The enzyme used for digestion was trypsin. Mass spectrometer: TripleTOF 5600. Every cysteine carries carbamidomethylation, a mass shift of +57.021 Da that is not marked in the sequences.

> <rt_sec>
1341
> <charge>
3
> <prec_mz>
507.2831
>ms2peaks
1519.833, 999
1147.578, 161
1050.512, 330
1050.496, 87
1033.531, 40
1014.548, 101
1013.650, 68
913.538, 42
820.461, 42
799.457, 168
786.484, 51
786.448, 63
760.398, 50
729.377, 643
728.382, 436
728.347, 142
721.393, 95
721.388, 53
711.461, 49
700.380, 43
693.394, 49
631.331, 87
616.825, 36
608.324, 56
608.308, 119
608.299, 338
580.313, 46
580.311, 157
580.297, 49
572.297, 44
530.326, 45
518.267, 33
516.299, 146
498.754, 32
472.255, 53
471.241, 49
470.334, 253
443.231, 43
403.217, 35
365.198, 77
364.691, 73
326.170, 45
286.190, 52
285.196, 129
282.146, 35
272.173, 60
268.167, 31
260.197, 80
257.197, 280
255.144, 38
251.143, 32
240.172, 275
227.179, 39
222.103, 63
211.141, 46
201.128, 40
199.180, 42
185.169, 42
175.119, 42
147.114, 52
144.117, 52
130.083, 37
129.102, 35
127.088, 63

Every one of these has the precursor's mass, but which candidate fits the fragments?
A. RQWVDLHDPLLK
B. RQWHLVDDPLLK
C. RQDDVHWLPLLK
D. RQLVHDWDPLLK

Select B (RQWHLVDDPLLK). The b and y ions that match come to 6 for A, 11 for B, 5 for C and 5 for D.

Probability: 99%
Ions assigned:
1519.833  precursor
1050.512  b8
470.334  y4
799.457  y7
1147.578  b9
580.311  a4
516.299  y9-H2O²⁺
608.308  b4
260.197  y2
721.388  b5
147.114  y1
693.394  a5
471.241  b3
326.170  int(DPL)
700.380  y6
820.461  b6
129.102  y1-H2O